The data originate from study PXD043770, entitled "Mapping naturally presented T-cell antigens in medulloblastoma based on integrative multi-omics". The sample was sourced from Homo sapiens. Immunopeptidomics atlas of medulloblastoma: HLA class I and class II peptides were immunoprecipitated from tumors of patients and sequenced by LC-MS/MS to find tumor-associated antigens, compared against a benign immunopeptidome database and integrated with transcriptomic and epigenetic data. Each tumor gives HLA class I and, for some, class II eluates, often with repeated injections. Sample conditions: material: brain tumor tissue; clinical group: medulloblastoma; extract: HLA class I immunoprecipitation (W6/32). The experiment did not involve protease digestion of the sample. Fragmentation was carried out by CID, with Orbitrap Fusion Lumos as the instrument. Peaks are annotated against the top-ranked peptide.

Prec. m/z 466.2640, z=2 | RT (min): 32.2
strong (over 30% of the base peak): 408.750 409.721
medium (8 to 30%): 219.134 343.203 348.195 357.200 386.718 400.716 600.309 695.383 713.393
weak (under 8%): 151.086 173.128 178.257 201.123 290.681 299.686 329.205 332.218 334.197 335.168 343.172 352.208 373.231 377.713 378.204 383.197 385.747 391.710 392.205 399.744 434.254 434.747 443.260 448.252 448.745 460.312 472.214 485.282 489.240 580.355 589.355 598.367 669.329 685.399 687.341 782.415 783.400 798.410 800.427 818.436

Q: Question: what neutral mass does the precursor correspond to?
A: Evaluating 2 × (m/z − 1.00728) gives 930.513 Da.

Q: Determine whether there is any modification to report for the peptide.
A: The answer is no.

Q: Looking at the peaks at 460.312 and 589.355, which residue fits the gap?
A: The observed gap, 129.043, agrees with the residue mass of glutamate (E), 129.043.

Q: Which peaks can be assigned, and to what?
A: 201.123: y2-H2O | 219.134: y2 | 332.218: y3 | 343.172: b3 | 348.195: b6-H2O(2+) | 357.200: b6(2+) | 373.231: y6(2+) | 391.710: b7-H2O(2+) | 392.205: b7-NH3(2+) | 399.744: y7-H2O(2+) | 400.716: b7(2+) | 408.750: y7(2+) | 460.312: y4 | 472.214: b4 | 485.282: internal-AREK | 589.355: y5 | 600.309: b5 | 685.399: a6 | 695.383: b6-H2O | 713.393: b6 | 782.415: b7-H2O | 783.400: b7-NH3 | 800.427: b7

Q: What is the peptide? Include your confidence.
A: DAREKISL
Match confidence: 99%

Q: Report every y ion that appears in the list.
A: y2, y3, y4, y5, y6 and y7.

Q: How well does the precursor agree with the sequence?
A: With a calculated m/z of 466.2640, the error comes to 0.0 ppm.